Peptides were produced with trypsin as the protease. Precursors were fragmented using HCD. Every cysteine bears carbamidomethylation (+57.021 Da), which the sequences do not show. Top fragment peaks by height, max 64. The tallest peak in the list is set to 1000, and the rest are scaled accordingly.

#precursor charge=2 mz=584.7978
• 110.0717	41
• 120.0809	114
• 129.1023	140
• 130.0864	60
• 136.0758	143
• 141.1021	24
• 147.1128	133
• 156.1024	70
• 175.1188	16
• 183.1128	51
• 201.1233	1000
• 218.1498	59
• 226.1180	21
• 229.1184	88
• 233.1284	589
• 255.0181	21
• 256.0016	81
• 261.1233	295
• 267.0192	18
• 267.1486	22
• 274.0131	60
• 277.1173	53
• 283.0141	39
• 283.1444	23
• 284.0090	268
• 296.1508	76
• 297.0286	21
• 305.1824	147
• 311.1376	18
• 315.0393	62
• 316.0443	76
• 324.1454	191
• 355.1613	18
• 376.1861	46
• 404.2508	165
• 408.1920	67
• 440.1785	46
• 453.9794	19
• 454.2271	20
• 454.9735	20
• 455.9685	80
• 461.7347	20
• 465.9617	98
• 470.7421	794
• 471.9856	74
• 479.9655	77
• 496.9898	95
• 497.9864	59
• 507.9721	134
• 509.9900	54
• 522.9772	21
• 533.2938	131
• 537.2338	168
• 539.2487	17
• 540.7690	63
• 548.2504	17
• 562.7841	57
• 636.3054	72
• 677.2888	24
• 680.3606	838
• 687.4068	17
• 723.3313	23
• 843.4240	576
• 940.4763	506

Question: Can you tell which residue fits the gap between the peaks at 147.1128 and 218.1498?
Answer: Observed difference: 71.0370. Matching residue: alanine (A). Residue mass: 71.0371.

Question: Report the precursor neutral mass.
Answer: That works out to 1167.581 Da: (m/z − 1.00728) × 2.

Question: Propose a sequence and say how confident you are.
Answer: {"DIPYFEVSAK": 0.99}

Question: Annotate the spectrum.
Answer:
147.1128  y1
218.1498  y2
305.1824  y3
404.2508  y4
533.2938  y5
267.1486  y5^2
680.3606  y6
843.4240  y7
940.4763  y8
470.7421  y8^2
229.1184  b2
636.3054  b5
129.1023  y1-H2O
130.0864  y1-NH3
461.7347  y8-H2O^2
201.1233  a2
233.1284  internal PY-CO
261.1233  internal PY
277.1173  internal FE
283.1444  internal YF-CO
311.1376  internal YF
376.1861  internal FEV
408.1920  internal PYF
440.1785  internal YFE
537.2338  internal PYFE
539.2487  internal YFEV
723.3313  internal PYFEVS
120.0809  imm(F)
136.0758  imm(Y)

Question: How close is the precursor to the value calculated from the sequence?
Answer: Error in ppm: -0.1 (calculated m/z 584.7979).